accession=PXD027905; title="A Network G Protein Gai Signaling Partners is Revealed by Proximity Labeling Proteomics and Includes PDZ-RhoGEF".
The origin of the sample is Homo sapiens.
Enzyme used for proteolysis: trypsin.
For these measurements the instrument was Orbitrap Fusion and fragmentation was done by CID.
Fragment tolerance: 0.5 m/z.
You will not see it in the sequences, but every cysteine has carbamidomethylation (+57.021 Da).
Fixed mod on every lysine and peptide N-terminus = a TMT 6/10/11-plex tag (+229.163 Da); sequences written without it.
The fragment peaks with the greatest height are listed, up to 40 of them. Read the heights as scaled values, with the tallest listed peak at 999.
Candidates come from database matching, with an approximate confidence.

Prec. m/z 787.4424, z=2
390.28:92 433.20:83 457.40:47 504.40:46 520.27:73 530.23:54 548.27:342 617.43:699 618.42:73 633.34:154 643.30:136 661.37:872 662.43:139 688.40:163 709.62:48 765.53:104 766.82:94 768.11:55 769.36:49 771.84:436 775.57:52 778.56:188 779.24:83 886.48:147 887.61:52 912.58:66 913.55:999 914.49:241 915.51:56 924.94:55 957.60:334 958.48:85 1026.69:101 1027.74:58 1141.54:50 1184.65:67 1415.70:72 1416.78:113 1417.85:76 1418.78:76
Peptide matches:
1) CGTLPQAPSGK, near certain, 99%
Formula: C62[13C]8H118N16[15N]2O20S
Theoretical neutral mass: 1572.8700 Da
Share of listed intensity explained: 78%
Bonds covered: 6 of 10
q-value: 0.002
Organism: Homo sapiens
Measured neutral mass: 1572.870 Da
Order not fixed by the main ion series: G2-T3, P5-Q6, P8-S9, G10-K11
Annotated peaks: 433.20 y2, 617.43 y4, 688.40 y5, 913.55 y7, 457.40 y7++, 1026.69 y8, 1184.65 y10, 390.28 b1, 548.27 b3, 661.37 b4, 886.48 b6, 957.60 b7, 1141.54 b9, 530.23 b3-H2O, 643.30 b4-H2O, 633.34 a4, 778.56 precursor-H2O++, 779.24 precursor-NH3++, 618.42 y4 M+1, 662.43 b4 M+1, 887.61 b6 M+1, 914.49 y7 M+1, 958.48 b7 M+1, 1027.74 y8 M+1